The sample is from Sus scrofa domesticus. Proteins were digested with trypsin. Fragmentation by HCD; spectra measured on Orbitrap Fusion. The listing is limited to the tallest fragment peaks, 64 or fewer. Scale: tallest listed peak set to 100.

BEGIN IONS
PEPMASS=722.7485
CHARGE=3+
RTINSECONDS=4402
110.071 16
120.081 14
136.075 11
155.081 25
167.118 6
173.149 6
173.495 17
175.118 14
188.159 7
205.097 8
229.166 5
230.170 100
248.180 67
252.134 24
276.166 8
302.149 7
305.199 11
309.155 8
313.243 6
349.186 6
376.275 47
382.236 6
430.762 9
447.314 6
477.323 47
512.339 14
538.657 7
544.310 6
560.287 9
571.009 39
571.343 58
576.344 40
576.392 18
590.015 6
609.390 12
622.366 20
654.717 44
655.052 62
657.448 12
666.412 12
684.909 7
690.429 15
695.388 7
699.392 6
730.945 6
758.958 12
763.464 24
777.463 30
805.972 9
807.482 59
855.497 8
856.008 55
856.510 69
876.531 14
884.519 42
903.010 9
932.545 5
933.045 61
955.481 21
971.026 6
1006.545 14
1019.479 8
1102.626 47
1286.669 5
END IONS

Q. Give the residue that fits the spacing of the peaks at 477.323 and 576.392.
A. For a gap of 99.069, the match is valine (V), with residue mass 99.068.

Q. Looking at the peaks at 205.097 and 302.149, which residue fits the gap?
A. The observed gap, 97.052, agrees with the residue mass of proline (P), 97.053.

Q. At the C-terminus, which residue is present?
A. K (lysine).

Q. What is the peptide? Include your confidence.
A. FGPPGPPGK(tmt)PEVSNVTK(tmt)
Match confidence: 0.99
Close rivals: none

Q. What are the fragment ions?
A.
230.170 → tag ion
856.510 → y12++ isotope
655.052 → y15+++ isotope
933.045 → y14++
807.482 → y11++
856.008 → y12++
1102.626 → y8+
477.323 → y2+
376.275 → y1+
654.717 → y15+++
884.519 → y13++
777.463 → y5+
252.134 → internal-GPP
763.464 → internal-PGPPGK(tmt)
622.366 → y14+++
576.392 → y3+
690.429 → y4+
876.531 → y6+
512.339 → internal-PGK(tmt)
120.081 → Imm-F
609.390 → internal-PPGK(tmt)
758.958 → y10++
205.097 → b2+
309.155 → internal-GPPG
302.149 → b3+
695.388 → b12++
349.186 → internal-PPGP